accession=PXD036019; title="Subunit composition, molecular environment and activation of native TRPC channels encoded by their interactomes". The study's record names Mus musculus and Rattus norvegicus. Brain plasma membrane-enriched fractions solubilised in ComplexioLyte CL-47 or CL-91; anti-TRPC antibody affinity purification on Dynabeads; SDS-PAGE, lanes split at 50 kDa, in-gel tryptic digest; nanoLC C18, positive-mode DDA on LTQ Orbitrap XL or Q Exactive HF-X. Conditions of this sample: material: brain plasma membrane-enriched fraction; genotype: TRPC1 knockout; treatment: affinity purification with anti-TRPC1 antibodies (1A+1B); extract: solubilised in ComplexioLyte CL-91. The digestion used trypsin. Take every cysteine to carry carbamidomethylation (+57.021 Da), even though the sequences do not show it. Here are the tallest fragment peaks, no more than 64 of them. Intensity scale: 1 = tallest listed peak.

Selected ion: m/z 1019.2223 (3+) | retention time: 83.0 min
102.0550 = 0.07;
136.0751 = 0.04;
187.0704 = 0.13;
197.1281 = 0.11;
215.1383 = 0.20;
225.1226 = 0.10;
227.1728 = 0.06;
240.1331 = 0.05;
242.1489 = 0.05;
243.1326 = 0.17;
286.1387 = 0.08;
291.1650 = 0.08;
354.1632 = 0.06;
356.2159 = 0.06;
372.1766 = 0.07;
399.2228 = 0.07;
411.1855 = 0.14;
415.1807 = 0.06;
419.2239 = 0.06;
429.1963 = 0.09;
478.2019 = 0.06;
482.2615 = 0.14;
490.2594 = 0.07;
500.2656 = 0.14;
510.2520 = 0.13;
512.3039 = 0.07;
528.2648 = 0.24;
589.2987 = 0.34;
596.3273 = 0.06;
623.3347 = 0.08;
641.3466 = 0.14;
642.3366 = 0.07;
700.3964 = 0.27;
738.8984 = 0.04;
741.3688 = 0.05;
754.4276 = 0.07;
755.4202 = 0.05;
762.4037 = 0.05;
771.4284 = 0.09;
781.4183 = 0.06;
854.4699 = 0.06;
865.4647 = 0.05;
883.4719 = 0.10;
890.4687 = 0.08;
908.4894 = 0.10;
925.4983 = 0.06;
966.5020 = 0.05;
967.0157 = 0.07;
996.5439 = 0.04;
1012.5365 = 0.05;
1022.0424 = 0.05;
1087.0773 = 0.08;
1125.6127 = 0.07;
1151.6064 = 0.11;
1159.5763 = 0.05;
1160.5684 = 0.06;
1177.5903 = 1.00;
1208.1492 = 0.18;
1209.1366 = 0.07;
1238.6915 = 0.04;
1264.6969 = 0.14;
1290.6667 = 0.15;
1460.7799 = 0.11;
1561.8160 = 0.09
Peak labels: 102.0550 is a1 | 187.0704 is int(EG) | 215.1383 is a2 | 225.1226 is b2-H2O | 227.1728 is int(IL) | 242.1489 is int(LQ) | 243.1326 is b2 | 286.1387 is int(EGV) | 291.1650 is y3 | 354.1632 is b3-H2O | 356.2159 is int(ILE) | 372.1766 is b3 | 399.2228 is int(LEGV) | 411.1855 is b4-H2O | 419.2239 is y4 | 429.1963 is b4 | 478.2019 is int(PGDHA) | 490.2594 is y5 | 500.2656 is a5 | 510.2520 is b5-H2O | 528.2648 is b5 | 589.2987 is y12++ | 623.3347 is b6-H2O | 641.3466 is b6 | 700.3964 is y7 | 754.4276 is b7 | 755.4202 is b7 M+1 | 771.4284 is y8 | 781.4183 is y16++ | 865.4647 is b8-H2O | 883.4719 is b8 | 890.4687 is y9-H2O | 908.4894 is y9 | 966.5020 is y19++ | 967.0157 is y19++ M+1 | 996.5439 is b9 | 1087.0773 is y21++ | 1151.6064 is y22++ | 1159.5763 is y12-H2O | 1160.5684 is y12-NH3 | 1177.5903 is y12 | 1208.1492 is y23++ | 1264.6969 is y24++ | 1290.6667 is y13 | 1460.7799 is y15 | 1561.8160 is y16
Likeliest peptide: ELEGVILELQEQLTGLIPGDHAPLAQGSK, probability 0.90
Molecular formula: C135H223N35O45
Calculated monoisotopic mass: 3054.6237 Da
Intensity explained: 83%
Bond coverage: 19 of 28
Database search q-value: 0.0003
Stretches of unproven order: E1-L2, E11-L13, G15-L16, P18-D20, P23-L24, G27-K29